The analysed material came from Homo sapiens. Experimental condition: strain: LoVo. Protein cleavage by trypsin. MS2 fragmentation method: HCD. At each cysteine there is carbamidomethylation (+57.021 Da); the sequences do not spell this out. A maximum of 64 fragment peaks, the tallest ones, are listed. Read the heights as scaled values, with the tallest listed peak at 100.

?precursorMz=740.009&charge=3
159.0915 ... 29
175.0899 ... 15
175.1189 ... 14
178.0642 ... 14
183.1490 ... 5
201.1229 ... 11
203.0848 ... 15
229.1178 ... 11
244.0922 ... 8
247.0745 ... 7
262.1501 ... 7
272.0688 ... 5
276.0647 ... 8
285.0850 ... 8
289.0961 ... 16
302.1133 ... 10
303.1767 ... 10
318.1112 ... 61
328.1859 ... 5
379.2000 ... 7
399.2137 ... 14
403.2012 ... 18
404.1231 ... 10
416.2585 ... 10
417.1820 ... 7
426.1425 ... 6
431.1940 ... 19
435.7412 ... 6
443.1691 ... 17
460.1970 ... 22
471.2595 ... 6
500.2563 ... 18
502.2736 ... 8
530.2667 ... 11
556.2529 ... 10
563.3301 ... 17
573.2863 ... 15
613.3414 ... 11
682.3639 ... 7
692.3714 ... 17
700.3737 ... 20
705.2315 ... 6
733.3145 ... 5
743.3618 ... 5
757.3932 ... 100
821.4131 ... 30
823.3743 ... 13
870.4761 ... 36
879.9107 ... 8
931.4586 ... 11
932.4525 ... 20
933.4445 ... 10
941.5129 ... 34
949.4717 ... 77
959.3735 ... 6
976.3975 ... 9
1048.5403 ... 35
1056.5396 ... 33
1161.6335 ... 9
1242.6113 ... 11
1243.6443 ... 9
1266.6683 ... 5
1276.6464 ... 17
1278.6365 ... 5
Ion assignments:
159.0915	imm(W)
175.1189	y1
201.1229	int SL
244.0922	int DQ
262.1501	y2
276.0647	int CD
302.1133	int WD
379.2000	y7^2+
399.2137	y3
404.1231	int CDQ
435.7412	y8^2+
443.1691	b3-NH3
460.1970	b3
471.2595	y9^2+
500.2563	y4
556.2529	b4-NH3
573.2863	b4
613.3414	y5
682.3639	y6-H2O
700.3737	y6
733.3145	b5
743.3618	y13^2+
757.3932	y7
823.3743	y14^2+
870.4761	y8
879.9107	y15^2+
941.5129	y9
959.3735	b7-NH3
976.3975	b7
1056.5396	y10
1242.6113	y11
Possible sequences:
1) [+43.0058]-CQKICDQWDALGSLTHSR	0.98
Theoretical neutral mass: 2217.0055 Da
Cleavages seen: 14 of 17
Protein: Alpha-actinin-4 (ACTN4, O43707)
Location: 495-512
Residues the ladder does not order: C1-K3, D6-Q7